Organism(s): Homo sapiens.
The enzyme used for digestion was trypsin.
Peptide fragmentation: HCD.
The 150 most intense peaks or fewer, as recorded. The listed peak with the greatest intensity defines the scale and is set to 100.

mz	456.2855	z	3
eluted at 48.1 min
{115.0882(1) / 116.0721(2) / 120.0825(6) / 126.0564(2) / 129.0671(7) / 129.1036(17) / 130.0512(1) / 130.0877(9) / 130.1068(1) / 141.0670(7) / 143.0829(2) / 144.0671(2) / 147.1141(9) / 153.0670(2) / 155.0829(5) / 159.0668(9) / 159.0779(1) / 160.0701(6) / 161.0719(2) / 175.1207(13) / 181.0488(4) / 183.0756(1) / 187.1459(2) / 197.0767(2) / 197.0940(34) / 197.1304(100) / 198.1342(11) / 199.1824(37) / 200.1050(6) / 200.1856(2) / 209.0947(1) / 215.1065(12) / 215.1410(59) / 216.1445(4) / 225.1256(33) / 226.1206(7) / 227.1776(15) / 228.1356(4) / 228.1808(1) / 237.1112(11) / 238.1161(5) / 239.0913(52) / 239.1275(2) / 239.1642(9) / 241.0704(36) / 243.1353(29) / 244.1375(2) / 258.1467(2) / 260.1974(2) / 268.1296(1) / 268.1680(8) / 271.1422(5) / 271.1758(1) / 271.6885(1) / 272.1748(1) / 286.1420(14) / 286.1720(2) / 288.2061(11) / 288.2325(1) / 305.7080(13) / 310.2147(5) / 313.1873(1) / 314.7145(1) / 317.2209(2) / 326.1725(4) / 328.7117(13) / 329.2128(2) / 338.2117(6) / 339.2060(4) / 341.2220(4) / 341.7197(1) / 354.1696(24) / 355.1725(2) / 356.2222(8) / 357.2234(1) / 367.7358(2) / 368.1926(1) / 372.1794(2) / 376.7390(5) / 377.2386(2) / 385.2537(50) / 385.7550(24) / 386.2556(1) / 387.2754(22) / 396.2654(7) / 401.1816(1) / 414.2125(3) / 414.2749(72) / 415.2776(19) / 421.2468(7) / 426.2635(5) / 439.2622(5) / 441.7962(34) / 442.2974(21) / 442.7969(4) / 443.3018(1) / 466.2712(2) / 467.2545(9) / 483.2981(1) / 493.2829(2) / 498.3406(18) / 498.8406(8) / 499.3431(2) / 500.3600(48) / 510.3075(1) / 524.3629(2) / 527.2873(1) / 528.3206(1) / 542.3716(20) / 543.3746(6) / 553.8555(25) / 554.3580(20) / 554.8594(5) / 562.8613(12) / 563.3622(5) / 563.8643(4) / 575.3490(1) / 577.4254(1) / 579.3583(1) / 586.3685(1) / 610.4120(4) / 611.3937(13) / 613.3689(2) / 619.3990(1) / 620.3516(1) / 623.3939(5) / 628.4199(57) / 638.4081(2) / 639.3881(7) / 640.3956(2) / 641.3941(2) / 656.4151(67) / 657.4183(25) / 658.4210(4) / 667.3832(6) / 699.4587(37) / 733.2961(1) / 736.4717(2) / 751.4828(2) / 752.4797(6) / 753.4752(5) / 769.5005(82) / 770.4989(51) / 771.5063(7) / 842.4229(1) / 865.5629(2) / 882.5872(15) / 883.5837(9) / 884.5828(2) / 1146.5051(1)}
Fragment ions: y1 +K 147.1141 | y2 +L 260.1974 | y3 +G 317.2209 | y4 +P 414.2749 | y5 +K 542.3716 | y5^2 271.6885 | y6 +N 656.4151 | y6^2 328.7117 | y7 +L 769.5005 | y7^2 385.2537 | y8 +I 882.5872 | y8^2 441.7962 | y9^2 +L 498.3406 | y10^2 +E 562.8613 | y11^2 +L 619.3990 | b2 +Q(+0.98)L 243.1353 | b3 +E 372.1794 | y1-18 129.1036 | y1-17 130.0877 | y4-18 396.2654 | y6-17 639.3881 | y7-17 752.4797 | y7-17^2 376.7390 | y8-17 865.5629 | y10-18^2 553.8555 | b2-18 225.1256 | b3-18 354.1696 | b4-18 467.2545 | a2 215.1410 | internal PG 155.0829 | internal LI-28 199.1824 | internal LI 227.1776 | internal LN 228.1356 | internal PGL 268.1680 | internal LEL-18 338.2117 | internal ILN 341.2220 | internal LEL 356.2222 | y1-18 iso1 130.1068 | internal LI-28 iso1 200.1856 | a2 iso1 216.1445 | internal LI iso1 228.1808 | b2 iso1 244.1375 | y6^2 iso1 329.2128 | b3-18 iso1 355.1725 | internal LEL iso1 357.2234 | y7-17^2 iso1 377.2386 | y7^2 iso1 385.7550 | y7^2 iso2 386.2556 | y4 iso1 415.2776 | y8^2 iso1 442.2974 | y8^2 iso2 442.7969 | y8^2 iso3 443.3018 | y9^2 iso1 498.8406 | y9^2 iso2 499.3431 | y5 iso1 543.3746 | y10-18^2 iso1 554.3580 | y10-18^2 iso2 554.8594 | y10^2 iso1 563.3622 | y10^2 iso2 563.8643 | y6-17 iso1 640.3956 | y6 iso1 657.4183 | y6 iso2 658.4210 | y7 iso1 770.4989 | y7 iso2 771.5063 | y8 iso1 883.5837 | y8 iso2 884.5828
Match: Q(+0.98)LELILNKPGLK
Estimated probability: 99%
Modified residues: deamidation on Q1 | Theoretical neutral mass: 1365.8232 Da | Precursor mass error: +8.4 ppm | Matched intensity: 59% | Backbone bonds with an ion: 11 of 11 | Source protein: Aldo-keto reductase family 1 member D1 (AKR1D1, P51857) | Protein positions: 175-186 | Observed mass: 1365.835 Da | Order taken from the database: none